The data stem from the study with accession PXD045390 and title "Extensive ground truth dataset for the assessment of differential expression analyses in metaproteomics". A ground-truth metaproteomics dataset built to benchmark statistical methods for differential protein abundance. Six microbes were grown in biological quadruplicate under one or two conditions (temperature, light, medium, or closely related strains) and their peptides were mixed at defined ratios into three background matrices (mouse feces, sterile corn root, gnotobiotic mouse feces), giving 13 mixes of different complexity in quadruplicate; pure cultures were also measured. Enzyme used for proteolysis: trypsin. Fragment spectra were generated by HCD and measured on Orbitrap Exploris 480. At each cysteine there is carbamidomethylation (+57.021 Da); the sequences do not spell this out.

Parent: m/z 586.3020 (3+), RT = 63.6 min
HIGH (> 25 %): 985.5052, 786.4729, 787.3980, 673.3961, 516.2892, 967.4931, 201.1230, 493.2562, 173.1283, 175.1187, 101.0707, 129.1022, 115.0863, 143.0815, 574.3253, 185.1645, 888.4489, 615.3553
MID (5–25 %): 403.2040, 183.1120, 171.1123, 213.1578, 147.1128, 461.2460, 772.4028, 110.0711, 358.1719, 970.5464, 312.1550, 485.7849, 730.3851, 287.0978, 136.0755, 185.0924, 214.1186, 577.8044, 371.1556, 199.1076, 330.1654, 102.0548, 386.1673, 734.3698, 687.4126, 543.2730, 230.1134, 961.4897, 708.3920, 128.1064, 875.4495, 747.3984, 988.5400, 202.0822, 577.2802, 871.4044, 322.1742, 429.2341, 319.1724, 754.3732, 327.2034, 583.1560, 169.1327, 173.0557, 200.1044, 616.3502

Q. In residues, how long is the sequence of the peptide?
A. Residue count: 16.

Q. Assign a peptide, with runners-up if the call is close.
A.
1) VTEVNTQPTGDVLNNR [99%]

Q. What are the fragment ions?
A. 101.0707 (immonium Q) | 102.0548 (immonium E) | 171.1123 (int PT-CO) | 173.0557 (int GD) | 173.1283 (a2) | 175.1187 (y1) | 183.1120 (b2-H2O) | 185.1645 (int VL-CO) | 199.1076 (int PT) | 201.1230 (b2) | 213.1578 (int VL) | 214.1186 (int VN) | 230.1134 (int TQ) | 312.1550 (b3-H2O) | 327.2034 (int VLN) | 330.1654 (b3) | 371.1556 (int PTGD) | 403.2040 (y3) | 429.2341 (b4) | 493.2562 (y9²⁺) | 516.2892 (y4) | 543.2730 (b5) | 615.3553 (y5) | 730.3851 (y6) | 754.3732 (b7-H2O) | 787.3980 (y7) | 888.4489 (y8) | 967.4931 (y9-H2O) | 985.5052 (y9)

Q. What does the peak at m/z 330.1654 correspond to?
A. Peak m/z 330.1654 -> b3: the first 3 residues (VTE), charge 1+.

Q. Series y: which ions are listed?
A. y1, y3, y4, y5, y6, y7, y8 and y9.